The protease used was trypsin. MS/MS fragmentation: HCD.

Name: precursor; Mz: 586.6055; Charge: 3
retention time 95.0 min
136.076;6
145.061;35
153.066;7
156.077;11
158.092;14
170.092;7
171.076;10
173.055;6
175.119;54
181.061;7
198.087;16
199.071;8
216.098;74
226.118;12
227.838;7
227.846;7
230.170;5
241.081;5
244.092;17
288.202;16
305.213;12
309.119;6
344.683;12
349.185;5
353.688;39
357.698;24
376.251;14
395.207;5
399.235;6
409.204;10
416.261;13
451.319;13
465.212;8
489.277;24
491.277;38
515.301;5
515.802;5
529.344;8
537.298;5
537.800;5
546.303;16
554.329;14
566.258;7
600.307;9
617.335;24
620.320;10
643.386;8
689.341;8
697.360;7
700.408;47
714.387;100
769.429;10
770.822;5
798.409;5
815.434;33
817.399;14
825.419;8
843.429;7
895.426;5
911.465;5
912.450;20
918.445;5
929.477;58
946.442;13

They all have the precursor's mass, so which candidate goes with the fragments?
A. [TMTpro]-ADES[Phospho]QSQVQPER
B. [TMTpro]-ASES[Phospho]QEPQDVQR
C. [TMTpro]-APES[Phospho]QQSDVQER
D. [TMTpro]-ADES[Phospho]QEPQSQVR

D fits best.

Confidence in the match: 99%
Explained peaks: 175.119: y1 +R | 489.277: y4 +SQV | 617.335: y5 +Q | 714.387: y6 +P | 357.698: y6^2 | 843.429: y7 +E | 376.251: b1 +[TMTpro]-A | 491.277: b2 +D | 620.320: b3 +E | 158.092: y1-NH3 | 600.307: y5-NH3 | 697.360: y6-NH3 | 349.185: y6-NH3^2 | 825.419: y7-H2O | 689.341: b4-H3PO4 | 817.399: b5-H3PO4 | 946.442: b6-H3PO4 | 305.213: tag ion